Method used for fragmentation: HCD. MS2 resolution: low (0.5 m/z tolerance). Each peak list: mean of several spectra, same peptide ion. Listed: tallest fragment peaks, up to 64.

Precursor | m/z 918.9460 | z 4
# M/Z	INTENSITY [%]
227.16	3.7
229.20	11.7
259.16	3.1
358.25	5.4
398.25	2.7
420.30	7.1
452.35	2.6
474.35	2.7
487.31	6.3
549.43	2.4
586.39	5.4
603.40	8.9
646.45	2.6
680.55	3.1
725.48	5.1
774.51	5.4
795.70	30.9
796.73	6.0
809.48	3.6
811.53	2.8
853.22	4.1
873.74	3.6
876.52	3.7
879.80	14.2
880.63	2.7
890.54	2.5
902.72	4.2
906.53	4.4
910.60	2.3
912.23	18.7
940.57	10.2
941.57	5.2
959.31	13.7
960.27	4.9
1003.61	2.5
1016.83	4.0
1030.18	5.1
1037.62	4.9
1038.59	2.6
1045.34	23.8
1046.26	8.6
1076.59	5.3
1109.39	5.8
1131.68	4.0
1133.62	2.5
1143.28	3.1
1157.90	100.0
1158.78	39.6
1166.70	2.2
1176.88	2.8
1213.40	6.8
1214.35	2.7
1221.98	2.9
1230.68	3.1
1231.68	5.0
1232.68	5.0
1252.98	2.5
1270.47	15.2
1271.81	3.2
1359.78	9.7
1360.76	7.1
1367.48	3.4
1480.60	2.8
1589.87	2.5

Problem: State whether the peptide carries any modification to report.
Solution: No modifications to list.

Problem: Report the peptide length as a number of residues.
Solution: 33 residues.

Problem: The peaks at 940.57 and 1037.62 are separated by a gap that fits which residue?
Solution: The two peaks differ by 97.05; this matches proline (P), residue mass 97.05.

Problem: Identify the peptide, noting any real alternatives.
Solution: VEEEVKPEPPPQPQGDLVDLREDTVSADEQGNR (confident)

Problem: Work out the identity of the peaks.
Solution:
229.20  b2
358.25  b3
474.35  y4
487.31  b4
603.40  y5
680.55  b12++
795.70  y14++
811.53  b7
876.52  y8
879.80  y24+++
902.72  y16++
912.23  y25+++
940.57  b8
941.57  b8 iso1
959.31  y17++
1037.62  b9
1038.59  b9 iso1
1045.34  y19++
1076.59  y10
1157.90  y21++
1231.68  b11
1270.47  y23++
1359.78  b12
1360.76  b12 iso1
1367.48  y25++
1589.87  y14

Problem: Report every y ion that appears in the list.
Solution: y4, y5, y8, y10, y14, y16, y17, y19, y21, y23, y24 and y25.